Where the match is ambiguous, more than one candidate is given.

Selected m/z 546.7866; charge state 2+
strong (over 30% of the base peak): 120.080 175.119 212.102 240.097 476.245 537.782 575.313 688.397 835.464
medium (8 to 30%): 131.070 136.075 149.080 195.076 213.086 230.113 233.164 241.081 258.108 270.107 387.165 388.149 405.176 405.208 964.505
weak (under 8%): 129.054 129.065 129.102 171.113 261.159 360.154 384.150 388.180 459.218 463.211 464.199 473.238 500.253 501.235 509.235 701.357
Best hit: QEFLVATER [very strong]
Monoisotopic mass: 1091.5611 Da
Precursor error: -2.3 ppm
Share of listed intensity explained: 81%
Bonds covered: 7 of 8
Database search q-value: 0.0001
Measured neutral mass: 1091.559 Da
Marked peaks: 175.119 y1, 405.208 y3, 476.245 y4, 575.313 y5, 688.397 y6, 835.464 y7, 964.505 y8, 258.108 b2, 405.176 b3, 388.180 y3-NH3, 459.218 y4-NH3, 240.097 b2-H2O, 241.081 b2-NH3, 387.165 b3-H2O, 388.149 b3-NH3, 500.253 b4-H2O, 501.235 b4-NH3, 230.113 a2, 537.782 p-H2O++, 171.113 int(VA), 233.164 int(FL-CO), 261.159 int(FL), 120.080 imm. F

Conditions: The material is from Marchantia polymorpha. Protease: trypsin. Spectra from Orbitrap Exploris 480, fragmentation method HCD.